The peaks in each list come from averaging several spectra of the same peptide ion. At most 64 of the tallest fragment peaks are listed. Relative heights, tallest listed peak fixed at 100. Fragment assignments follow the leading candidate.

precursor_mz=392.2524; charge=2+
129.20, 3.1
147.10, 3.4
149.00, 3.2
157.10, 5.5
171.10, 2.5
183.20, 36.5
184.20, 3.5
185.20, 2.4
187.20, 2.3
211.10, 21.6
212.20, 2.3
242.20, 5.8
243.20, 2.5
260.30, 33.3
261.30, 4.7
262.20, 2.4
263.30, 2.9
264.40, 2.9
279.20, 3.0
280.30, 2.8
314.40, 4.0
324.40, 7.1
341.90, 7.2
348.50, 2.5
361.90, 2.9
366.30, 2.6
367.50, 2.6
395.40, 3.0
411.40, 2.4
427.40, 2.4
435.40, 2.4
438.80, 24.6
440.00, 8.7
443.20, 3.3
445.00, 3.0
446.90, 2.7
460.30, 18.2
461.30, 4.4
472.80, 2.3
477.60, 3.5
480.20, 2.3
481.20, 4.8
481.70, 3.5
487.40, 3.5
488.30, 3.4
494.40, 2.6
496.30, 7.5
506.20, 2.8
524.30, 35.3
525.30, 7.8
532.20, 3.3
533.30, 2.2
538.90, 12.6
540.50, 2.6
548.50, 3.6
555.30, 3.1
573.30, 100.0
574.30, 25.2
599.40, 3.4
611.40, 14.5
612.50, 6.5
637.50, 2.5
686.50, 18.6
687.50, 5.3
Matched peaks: 147.10 y1 +K, 260.30 y2 +L, 460.30 y4 +AE, 573.30 y5 +I, 686.50 y6 +I, 211.10 b2 +PI, 395.40 b4 +IA, 524.30 b5 +E, 637.50 b6 +L, 183.20 a2, 461.30 y4 iso1, 525.30 b5 iso1, 574.30 y5 iso1, 687.50 y6 iso1
Top hit: PIIAELK
Assignment confidence: 0.99
Could also be: none found
PTMs: none | Chemical formula: C37H66N8O10 | Backbone bonds with an ion: 6 of 6 | Protein: Heat shock protein 90 homolog (swo1, P41887) | Species: Schizosaccharomyces pombe | Residues the ladder does not order: none

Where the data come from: In terms of species, the sample is from Schizosaccharomyces pombe. Fragmentation used: CID. Fragment m/z values are accurate only to about 0.5.